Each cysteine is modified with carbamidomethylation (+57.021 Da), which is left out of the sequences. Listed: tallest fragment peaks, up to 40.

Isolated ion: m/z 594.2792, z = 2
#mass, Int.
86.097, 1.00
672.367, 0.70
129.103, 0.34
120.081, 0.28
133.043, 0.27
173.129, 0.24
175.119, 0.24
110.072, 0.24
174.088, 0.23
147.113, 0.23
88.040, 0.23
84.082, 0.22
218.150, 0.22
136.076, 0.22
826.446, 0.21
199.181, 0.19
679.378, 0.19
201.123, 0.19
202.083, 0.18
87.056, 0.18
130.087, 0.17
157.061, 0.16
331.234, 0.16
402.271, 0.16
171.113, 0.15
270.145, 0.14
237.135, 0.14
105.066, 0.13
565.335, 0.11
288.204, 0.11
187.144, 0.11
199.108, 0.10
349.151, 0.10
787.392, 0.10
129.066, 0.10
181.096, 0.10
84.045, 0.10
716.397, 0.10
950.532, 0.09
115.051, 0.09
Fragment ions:
imm K-NH3	84.08
imm L/I	86.10
a1	87.06
imm F	120.08
y1-H2O	129.10
y1-NH3	130.09
imm C(cam)	133.04
imm Y	136.08
y1	147.11
a2	174.09
y2-NH3	201.12
b2	202.08
y2	218.15
y3	331.23
internal NYA	349.15
y4	402.27
y5	565.34
y6	679.38
y7	826.45
Rank 1: NSCFNYALAK
Est. probability: 99%
Elemental formula: C52H78N14O16S; Error: -0.2 ppm; Matched intensity: 57%; Backbone bonds with an ion: 8 of 9; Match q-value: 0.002; Precursor neutral mass: 1186.544 Da; Cleavage: one end was not made by the enzyme; Residues the ladder does not order: N1-S2

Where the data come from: Sample organism: Echinococcus multilocularis. Sample details: material: metacestode vesicle tissue; method: nanoLC C18, Q Exactive, data-dependent label-free. Cleavage enzyme: trypsin. The method of fragmentation was HCD.